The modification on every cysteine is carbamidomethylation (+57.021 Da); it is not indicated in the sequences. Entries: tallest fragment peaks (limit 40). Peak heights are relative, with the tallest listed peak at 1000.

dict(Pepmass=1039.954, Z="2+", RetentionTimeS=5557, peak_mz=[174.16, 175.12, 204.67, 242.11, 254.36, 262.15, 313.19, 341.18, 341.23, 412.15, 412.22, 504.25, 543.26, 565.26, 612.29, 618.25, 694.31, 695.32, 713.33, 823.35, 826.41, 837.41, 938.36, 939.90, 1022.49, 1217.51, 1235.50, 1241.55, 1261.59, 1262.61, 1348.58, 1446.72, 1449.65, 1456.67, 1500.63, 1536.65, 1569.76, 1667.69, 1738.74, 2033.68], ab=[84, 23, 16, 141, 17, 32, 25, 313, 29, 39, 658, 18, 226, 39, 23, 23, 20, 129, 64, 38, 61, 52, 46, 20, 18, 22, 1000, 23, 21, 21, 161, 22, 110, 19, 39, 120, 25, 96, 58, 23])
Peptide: [Acetyl]-AQVAMSTLPAEDEESSESR - 99%
Mods: acetylation on the N-terminus | Calculated monoisotopic mass: 2077.9110 Da | Explained intensity: 83% | Backbone bonds with an ion: 12 of 18 | Observed mass: 2077.893 Da | Stretches of unproven order: A1-Q2, P9-E11, S15-E17
Annotation:
y11+	1235.50
b4+	412.22
b3+	341.18
b5+	543.26
y12+	1348.58
b2+	242.11
y14+	1536.65
y13+	1449.65
y15+	1667.69
b7-H2O+	713.33
b8-H2O+	826.41
y16+	1738.74
y8+	938.36
y5+	565.26
y7+	823.35
y2+	262.15
a3+	313.19
y11++	618.25
y1+	175.12

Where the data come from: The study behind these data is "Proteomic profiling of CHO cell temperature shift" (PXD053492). The sample originates from Cricetulus griseus. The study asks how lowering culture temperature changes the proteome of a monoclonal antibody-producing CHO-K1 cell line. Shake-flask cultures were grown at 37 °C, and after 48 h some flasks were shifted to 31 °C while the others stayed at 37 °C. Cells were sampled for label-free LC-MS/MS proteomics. Sample details: strain: CHO-K1 (monoclonal antibody producing); material: cells; medium: SFM-II; treatment: temperature shift to 31 °C. The digest was prepared with trypsin. These are HCD spectra acquired on Orbitrap Eclipse.